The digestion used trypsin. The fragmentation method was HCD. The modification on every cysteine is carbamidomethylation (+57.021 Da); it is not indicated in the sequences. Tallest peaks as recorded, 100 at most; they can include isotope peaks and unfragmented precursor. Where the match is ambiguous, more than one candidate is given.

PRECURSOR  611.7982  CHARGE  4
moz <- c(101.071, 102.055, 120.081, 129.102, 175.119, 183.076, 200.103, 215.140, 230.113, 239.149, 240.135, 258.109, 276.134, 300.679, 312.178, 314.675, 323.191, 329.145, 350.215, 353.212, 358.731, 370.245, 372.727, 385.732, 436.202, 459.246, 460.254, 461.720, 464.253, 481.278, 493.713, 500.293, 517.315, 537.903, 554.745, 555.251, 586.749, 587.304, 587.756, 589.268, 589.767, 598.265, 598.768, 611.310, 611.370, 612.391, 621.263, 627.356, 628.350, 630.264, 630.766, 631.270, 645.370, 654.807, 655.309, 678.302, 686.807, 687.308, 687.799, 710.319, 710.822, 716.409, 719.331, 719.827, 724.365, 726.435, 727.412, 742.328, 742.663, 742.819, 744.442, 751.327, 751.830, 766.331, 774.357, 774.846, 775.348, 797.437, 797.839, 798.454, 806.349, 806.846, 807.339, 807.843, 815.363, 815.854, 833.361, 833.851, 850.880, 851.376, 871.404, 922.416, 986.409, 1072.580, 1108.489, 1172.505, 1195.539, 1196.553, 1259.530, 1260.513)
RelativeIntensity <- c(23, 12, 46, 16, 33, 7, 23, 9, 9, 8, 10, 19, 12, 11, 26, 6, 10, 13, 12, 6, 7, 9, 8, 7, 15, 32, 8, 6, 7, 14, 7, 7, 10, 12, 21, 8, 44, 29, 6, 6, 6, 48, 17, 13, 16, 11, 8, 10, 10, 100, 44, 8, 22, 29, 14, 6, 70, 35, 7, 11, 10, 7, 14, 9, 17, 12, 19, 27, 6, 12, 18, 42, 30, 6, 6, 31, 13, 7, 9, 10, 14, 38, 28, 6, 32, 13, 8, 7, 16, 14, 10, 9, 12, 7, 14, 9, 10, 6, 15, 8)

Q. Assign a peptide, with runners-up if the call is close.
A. QKIFQVAQELSGEDM(ox)HQFHR (prob. 99%)

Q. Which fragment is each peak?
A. a1 = 101.07, immonium E = 102.06, b2-18^2 = 120.08, y1 = 175.12, internal-AQ = 200.10, internal-QE-28 = 230.11, b2-18 = 239.15, b2-17 = 240.14, internal-QE = 258.11, internal-FQ = 276.13, y2 = 312.18, b5-17^2 = 314.68, b5^2 = 323.19, internal-AQE = 329.15, b3-17 = 353.21, b3 = 370.25, b6^2 = 372.73, y6^2 = 436.20, y3 = 459.25, y7-64^2 = 461.72, y7^2 = 493.71, b4-17 = 500.29, b4 = 517.32, y9^2 = 586.75, y4 = 587.30, y10-64^2 = 598.27, y10-64^2 iso1 = 598.77, y10-18^2 = 621.26, b5-18 = 627.36, b5-17 = 628.35, y10^2 = 630.26, y10^2 iso1 = 630.77, y10^2 iso2 = 631.27, b5 = 645.37, y11-64^2 = 654.81, y11-64^2 iso1 = 655.31, y11-17^2 = 678.30, y11^2 = 686.81, y11^2 iso1 = 687.31, y12-64^2 = 719.33, y12-64^2 iso1 = 719.83, y5 = 724.37, b6-18 = 726.44, b6-17 = 727.41, y12-18^2 = 742.33, y12-17^2 = 742.82, b6 = 744.44, y12^2 = 751.33, y12^2 iso1 = 751.83, b7-17 = 798.45, y13-18^2 = 806.35, y13-17^2 = 806.85, y13^2 = 815.36, y14^2 = 850.88, y14^2 iso1 = 851.38, y6 = 871.40, b9 = 1072.58, y9-64 = 1108.49, y9 = 1172.51, y10 = 1259.53